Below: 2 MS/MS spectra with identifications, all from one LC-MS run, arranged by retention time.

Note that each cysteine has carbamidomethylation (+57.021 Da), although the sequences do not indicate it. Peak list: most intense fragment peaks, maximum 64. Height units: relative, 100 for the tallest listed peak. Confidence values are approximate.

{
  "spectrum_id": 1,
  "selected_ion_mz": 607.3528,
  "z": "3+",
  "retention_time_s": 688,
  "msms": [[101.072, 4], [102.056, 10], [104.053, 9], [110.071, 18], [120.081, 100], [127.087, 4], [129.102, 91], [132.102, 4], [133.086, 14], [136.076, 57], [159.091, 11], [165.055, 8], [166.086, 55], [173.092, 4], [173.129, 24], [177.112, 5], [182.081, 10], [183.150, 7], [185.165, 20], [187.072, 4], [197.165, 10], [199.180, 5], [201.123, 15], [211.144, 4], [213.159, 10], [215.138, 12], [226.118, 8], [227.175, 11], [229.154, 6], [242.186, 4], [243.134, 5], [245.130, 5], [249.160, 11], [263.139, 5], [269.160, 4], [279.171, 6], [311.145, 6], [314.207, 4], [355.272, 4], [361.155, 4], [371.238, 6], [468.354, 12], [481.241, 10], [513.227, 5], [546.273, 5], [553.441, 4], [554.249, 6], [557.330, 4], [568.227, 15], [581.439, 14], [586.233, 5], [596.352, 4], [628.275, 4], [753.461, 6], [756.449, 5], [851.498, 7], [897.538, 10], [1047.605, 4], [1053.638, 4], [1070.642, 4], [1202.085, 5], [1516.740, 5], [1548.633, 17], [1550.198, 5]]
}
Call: KLLLIGDSGVGKTCVLF (near certain)
Annotation: 120.08 immonium F, 166.09 y1, 242.19 b2, 279.17 y2, 355.27 b3, 361.16 int. TCV, 468.35 b4, 553.44 a5, 581.44 b5, 897.54 b9, 1053.64 b11

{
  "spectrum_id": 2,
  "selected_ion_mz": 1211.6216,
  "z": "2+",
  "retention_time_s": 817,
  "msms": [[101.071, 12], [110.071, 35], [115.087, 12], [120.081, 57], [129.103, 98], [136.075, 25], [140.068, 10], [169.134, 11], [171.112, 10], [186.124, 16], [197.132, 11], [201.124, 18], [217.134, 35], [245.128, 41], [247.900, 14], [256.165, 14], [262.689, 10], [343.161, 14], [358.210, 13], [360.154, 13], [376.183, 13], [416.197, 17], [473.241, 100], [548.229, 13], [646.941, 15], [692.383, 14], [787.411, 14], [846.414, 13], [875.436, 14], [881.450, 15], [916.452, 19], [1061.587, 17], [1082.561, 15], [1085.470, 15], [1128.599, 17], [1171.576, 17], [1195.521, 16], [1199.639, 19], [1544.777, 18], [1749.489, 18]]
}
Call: AAICSGKVEIVAINDPFIDLNY (very likely)
Annotation: 115.09 a2, 120.08 immonium F, 136.08 immonium Y, 256.17 b3, 343.16 int. IND, 358.21 int. PFI, 360.15 int. DPF, 376.18 int. FID, 416.20 b4, 473.24 int. DPFI, 787.41 b8, 881.45 y7, 916.45 b9, 1128.60 b11, 1199.64 b12

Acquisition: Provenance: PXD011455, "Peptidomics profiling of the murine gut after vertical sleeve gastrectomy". Source organism: Mus musculus. The sample: extract: 80% acetonitrile supernatant, HLB solid phase extraction, reduced and alkylated peptides. Enzyme: none (no digestion step). Analysis was carried out on Q Exactive.